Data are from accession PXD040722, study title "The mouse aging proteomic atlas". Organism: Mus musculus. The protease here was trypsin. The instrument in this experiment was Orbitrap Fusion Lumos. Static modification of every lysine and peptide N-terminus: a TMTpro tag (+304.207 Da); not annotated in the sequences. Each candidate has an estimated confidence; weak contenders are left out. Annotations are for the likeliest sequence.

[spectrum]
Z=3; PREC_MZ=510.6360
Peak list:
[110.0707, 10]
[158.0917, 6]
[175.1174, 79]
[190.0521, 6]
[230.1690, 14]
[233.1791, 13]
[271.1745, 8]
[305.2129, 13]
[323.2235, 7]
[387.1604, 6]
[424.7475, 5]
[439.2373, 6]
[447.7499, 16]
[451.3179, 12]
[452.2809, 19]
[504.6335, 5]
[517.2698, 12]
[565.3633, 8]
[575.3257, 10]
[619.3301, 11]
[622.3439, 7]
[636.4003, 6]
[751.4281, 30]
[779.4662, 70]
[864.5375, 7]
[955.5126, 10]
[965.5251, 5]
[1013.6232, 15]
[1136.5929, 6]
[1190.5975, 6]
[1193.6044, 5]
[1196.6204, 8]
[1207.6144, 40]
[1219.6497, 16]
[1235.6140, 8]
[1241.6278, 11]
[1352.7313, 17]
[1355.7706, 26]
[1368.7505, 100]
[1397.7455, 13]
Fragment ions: {"175.1174": "y1+", "779.4662": "y4+", "751.4281": "b4+", "1355.7706": "b7+", "452.2809": "b1+", "447.7499": "y5++", "305.2129": "cleaved tag", "565.3633": "b2+", "158.0917": "y1-NH3+", "636.4003": "b3+", "439.2373": "y5-NH3++", "965.5251": "y6+", "504.6335": "parent-H2O+++"}
Interpretation: FIADGKDR - 98%
Precursor mass error: +0.2 ppm; Explained intensity: 43%; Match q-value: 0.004; Organism: Mus musculus; Neutral mass: 1528.886 Da; Stretches of unproven order: G5-D7